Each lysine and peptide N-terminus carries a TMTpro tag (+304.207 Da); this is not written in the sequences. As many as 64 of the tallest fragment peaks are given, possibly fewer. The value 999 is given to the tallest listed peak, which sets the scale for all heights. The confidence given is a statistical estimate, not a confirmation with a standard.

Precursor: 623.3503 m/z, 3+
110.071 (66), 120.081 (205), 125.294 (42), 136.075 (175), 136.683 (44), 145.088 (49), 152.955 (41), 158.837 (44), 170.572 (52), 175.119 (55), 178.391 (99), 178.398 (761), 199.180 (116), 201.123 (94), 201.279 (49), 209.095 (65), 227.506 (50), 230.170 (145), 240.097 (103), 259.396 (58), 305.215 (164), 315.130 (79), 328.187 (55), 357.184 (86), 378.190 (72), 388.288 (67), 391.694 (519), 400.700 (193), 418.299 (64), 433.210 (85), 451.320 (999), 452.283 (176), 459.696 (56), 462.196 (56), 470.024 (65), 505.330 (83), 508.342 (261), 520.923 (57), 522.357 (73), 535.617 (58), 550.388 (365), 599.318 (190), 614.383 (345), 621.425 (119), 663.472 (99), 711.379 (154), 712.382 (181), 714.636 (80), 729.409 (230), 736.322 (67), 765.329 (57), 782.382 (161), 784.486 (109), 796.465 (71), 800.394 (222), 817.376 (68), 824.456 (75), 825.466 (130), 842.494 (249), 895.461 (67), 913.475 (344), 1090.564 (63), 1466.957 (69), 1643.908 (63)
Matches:
#1 FM(+15.99)NSLILDYK, probability 0.90
Chemical formula: C74[13C]14H140N14[15N]4O23S | Monoisotopic mass: 1867.0411 Da | Precursor error: -6.4 ppm | Matched intensity: 43% | Residues whose order the peaks leave open: N3-S4
Ion assignments:
- F immonium, 120.081
- Y immonium, 136.075
- int(SL), 201.123
- tag ion, 305.215
- y1, 451.320
- b1, 452.283
- b2, 599.318
- y2, 614.383
- y3-NH3, 712.382
- y3, 729.409
- b4-H2O, 782.382
- b4, 800.394
- y4-NH3, 825.466
- y4, 842.494
- b5-H2O, 895.461
- b5, 913.475

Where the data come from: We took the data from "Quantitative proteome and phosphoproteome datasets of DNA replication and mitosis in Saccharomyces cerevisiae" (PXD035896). Species sampled: Saccharomyces cerevisiae. The sample: strain: W303; material: cells; genotype: wild type; medium: YEPD (yeast extract, peptone, glucose); method: TMT isobaric labelling. Protease used: trypsin. Fragmentation was carried out by HCD.